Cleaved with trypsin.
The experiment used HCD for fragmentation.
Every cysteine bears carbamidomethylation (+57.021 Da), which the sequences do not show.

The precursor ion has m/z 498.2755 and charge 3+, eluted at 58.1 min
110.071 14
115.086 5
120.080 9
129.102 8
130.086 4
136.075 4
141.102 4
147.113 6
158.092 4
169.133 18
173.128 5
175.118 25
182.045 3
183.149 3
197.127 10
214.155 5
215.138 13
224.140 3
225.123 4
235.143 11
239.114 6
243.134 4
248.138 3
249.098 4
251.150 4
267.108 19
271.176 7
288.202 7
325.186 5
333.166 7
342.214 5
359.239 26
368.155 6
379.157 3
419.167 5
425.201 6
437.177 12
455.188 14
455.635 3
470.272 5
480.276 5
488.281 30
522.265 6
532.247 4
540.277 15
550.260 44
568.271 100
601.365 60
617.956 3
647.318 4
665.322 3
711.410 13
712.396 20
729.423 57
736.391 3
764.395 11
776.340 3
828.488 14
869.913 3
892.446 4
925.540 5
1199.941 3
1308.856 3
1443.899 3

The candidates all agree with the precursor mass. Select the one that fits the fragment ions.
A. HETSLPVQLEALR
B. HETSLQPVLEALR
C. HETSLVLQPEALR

Answer: A, HETSLPVQLEALR. Matched b and y ions: 16 for A, 11 for B and 9 for C.

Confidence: almost certain
Peak identities: 568.271: b5 | 601.365: y5 | 729.423: y6 | 550.260: b5-H2O | 488.281: y4 | 359.239: y3 | 175.118: y1 | 712.396: y6-NH3 | 267.108: b2 | 169.133: internal-PV-CO | 540.277: a5 | 455.188: b4 | 828.488: y7 | 110.071: imm. H | 215.138: internal-LE-CO | 711.410: y6-H2O | 437.177: b4-H2O | 764.395: b7 | 197.127: internal-PV | 271.176: y2-NH3 | 333.166: b6++ | 288.202: y2 | 368.155: b3 | 239.114: a2 | 925.540: y8 | 325.186: internal-PVQ | 470.272: y4-H2O | 342.214: y3-NH3 | 243.134: internal-LE | 225.123: internal-LE-H2O | 249.098: b2-H2O | 647.318: b6-H2O | 892.446: b8 | 158.092: y1-NH3 | 665.322: b6 | 736.391: a7